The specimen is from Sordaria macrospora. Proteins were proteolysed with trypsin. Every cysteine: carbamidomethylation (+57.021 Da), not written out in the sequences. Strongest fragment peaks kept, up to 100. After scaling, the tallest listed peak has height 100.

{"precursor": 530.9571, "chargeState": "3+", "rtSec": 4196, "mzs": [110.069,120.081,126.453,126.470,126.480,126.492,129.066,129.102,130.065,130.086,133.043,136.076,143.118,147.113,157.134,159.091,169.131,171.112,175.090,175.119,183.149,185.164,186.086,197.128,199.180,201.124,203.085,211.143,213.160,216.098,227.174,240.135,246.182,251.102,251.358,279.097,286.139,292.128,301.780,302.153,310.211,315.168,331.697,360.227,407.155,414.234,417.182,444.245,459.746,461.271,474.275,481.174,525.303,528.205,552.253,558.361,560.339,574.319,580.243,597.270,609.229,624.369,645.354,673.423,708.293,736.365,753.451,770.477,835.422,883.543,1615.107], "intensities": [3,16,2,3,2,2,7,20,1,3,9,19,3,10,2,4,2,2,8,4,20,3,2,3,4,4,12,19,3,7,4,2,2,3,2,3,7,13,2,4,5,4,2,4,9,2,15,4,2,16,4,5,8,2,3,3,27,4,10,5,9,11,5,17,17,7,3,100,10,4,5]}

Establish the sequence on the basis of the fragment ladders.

Precursor record: m/z 530.9571 | charge 3+ | neutral mass 1589.849 Da.

y series (read from the C-terminus; start 19.018, water plus a proton):
y1 147.113: +128.095 = K
y2 246.182: +99.069 = V
y3 360.227: +114.045 = N
y4 461.271: +101.044 = T
y5 560.339: +99.068 = V
y6 673.423: +113.084 = L/I
y7 770.477: +97.054 = P
Spacing between the final y ion and MH+: 820.38 = residues left unassigned

For the b series, read from the N-terminus and start from a proton (1.007):
b2 203.085: +202.078 = a gap that could be A + M, or D + S, or T + T
b3 302.153: +99.068 = V
b4 417.182: +115.029 = D
b5 580.243: +163.061 = Y

The complement of y 770.477 lies 241.14 from b 580.243: a gap that could be L/I + Q

From these steps alone: [202.078 Da]VDY[241.14 Da]PLVTNVK. Leu and Ile weigh the same, so both are written L.

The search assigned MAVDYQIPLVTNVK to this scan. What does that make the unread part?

Gap 202.078 -> MA (202.078)
Gap 241.14 -> QI (241.143)
Calculated mass 1589.849 Da; observed 1589.849 Da.

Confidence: 0.99
Labelled peaks:
y1-H2O: 129.102
y1-NH3: 130.086
imm(Y): 136.076
int AV-CO: 143.118
y1: 147.113
int AV: 171.112
a2: 175.090
int IP-CO: 183.149
int LV-CO: 185.164
int VT: 201.124
b2: 203.085
int IP: 211.143
int LV: 213.160
int TN: 216.098
y2: 246.182
int DY-CO: 251.102
int DY: 279.097
int AVD: 286.139
int YQ: 292.128
b3: 302.153
int PLV: 310.211
int VTN: 315.168
y3: 360.227
int DYQ: 407.155
int VTNV: 414.234
b4: 417.182
y4-NH3: 444.245
y4: 461.271
int PLVTN: 525.303
y5: 560.339
b5: 580.243
int PLVTNV: 624.369
y11 2+: 645.354
y6: 673.423
y7-NH3: 753.451
y7: 770.477